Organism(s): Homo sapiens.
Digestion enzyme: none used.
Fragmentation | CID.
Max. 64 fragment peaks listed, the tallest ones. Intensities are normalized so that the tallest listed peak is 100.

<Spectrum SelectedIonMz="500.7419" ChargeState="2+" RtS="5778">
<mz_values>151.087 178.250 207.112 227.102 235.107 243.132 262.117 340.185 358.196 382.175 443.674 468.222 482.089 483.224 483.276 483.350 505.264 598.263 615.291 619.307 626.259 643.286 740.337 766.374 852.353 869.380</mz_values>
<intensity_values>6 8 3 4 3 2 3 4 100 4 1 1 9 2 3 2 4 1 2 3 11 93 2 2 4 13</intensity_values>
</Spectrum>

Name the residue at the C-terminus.
Leucine or isoleucine, written L/I.

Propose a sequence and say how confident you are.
{"AYFNFPEL": 0.99}

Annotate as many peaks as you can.
358.196	y(3) +PEL
505.264	y(4) +F
619.307	y(5) +N
766.374	y(6) +F
235.107	b(2) +AY
382.175	b(3) +F
643.286	b(5) +NF
740.337	b(6) +P
869.380	b(7) +E
243.132	y(2)-H2O
340.185	y(3)-H2O
626.259	b(5)-NH3
852.353	b(7)-NH3
207.112	a(2)
615.291	a(5)
227.102	PE internal
262.117	FN internal

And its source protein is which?
Probable ATP-dependent RNA helicase DDX60 (DDX60, Q8IY21), residues 93 to 100.